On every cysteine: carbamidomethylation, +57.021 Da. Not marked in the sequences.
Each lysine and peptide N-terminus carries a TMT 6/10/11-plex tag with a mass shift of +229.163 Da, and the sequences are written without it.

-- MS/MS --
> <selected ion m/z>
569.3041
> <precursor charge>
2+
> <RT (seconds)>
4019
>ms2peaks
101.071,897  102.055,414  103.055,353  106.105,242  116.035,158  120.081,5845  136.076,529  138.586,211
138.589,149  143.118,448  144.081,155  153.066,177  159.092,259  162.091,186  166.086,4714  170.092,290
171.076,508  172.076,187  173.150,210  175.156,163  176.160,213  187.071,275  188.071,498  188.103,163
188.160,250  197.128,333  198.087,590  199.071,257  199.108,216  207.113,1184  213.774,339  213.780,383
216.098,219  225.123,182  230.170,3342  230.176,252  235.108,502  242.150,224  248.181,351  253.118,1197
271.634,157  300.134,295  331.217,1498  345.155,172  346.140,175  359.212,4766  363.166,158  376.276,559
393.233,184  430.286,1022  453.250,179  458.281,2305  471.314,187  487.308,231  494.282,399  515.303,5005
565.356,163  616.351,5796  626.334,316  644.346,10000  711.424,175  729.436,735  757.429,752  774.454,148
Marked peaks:
m/z 166.086: y1 +F
m/z 253.118: y2 +S
m/z 359.212: b1 +E
m/z 458.281: b2 +V
m/z 515.303: b3 +G
m/z 644.346: b4 +E
m/z 757.429: b5 +L
m/z 235.108: y2-18
m/z 363.166: y3-18
m/z 626.334: b4-18
m/z 331.217: a1
m/z 430.286: a2
m/z 487.308: a3
m/z 616.351: a4
m/z 729.436: a5
m/z 187.071: GE internal
m/z 188.103: QS-28 internal
m/z 198.087: QS-18 internal
m/z 216.098: QS internal
m/z 242.150: LQ internal
m/z 101.071: imm Q
m/z 102.055: imm E
m/z 120.081: imm F
m/z 230.170: intact tag
Candidate: EVGELQSF
P(correct): 99%
Molecular formula: C48[13C]4H81N10[15N]O17
Monoisotopic mass: 1136.5916 Da
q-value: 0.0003
Cleavage: one end was not made by the enzyme

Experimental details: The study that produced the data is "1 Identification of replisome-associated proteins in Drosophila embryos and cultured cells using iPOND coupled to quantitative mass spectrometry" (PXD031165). This one is from Drosophila melanogaster. Proteolysis: trypsin. Note that fragmentation was by HCD.